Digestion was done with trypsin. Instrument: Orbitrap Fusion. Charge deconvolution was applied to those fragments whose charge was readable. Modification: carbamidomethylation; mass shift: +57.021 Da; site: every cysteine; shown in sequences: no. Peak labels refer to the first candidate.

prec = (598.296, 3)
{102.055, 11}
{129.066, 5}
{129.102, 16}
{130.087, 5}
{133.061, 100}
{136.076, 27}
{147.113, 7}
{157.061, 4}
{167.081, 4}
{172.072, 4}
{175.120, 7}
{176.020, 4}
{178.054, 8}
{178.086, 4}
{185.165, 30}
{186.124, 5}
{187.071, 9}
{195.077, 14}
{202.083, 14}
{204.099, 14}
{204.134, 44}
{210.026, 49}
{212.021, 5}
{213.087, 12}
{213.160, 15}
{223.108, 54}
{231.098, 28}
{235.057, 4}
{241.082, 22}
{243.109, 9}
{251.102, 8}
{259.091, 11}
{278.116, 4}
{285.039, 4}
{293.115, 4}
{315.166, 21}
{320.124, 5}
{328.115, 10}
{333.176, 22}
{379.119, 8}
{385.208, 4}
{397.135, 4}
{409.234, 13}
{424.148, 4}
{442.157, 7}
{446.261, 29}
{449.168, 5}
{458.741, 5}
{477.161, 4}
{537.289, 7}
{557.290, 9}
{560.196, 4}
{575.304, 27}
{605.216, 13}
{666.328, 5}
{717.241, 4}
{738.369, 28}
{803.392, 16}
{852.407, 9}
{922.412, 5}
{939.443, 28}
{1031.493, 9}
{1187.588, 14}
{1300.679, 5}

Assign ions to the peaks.
  175.120 y1
  409.234 y3
  537.289 y4
  666.328 y5
  803.392 y6
  458.741 y7++
  1031.493 y8
  1187.588 y10
  1300.679 y11
  251.102 b2
  223.108 a2
  102.055 imm. E
  136.076 imm. Y

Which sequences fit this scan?
SYNGAIGVDIHEQPHR
ID confidence: near certain